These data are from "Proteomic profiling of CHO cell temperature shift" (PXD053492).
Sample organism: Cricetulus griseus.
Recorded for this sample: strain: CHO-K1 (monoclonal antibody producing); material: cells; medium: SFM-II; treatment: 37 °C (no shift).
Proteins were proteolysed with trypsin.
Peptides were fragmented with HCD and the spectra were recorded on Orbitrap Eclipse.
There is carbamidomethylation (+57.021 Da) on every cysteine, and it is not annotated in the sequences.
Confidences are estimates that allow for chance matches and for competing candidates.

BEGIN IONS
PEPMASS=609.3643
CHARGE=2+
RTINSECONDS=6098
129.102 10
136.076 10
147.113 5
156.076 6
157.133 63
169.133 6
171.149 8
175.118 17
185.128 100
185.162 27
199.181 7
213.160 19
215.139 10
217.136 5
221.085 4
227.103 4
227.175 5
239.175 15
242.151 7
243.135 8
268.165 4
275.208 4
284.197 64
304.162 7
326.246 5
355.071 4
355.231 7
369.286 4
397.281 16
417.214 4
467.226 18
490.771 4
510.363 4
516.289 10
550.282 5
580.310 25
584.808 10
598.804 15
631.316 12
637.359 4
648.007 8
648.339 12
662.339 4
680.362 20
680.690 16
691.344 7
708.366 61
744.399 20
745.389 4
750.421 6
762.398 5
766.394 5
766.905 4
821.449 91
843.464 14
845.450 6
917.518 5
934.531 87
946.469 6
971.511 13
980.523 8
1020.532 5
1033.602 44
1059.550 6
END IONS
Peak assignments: 185.128 b2; 821.449 y6; 934.531 y7; 284.197 b3; 157.133 a2; 708.366 y5; 1033.602 y8; 580.310 y4; 213.160 LV internal; 467.226 y3; 175.118 y1; 397.281 b4; 136.076 imm. Y; 199.181 IL-CO internal; 242.151 LQ internal; 304.162 y2; 691.344 y5-NH3; 355.231 ILQ internal; 227.175 IL internal; 326.246 LVI internal; 917.518 y7-NH3; 369.286 a4; 510.363 b5
Putative IDs:
#1 ALVILQLYER, probability 99%
Modifications: none | Calculated mass: 1216.7180 Da | Error: -3.2 ppm | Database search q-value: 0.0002 | Order not shown by the fragments: A1-L2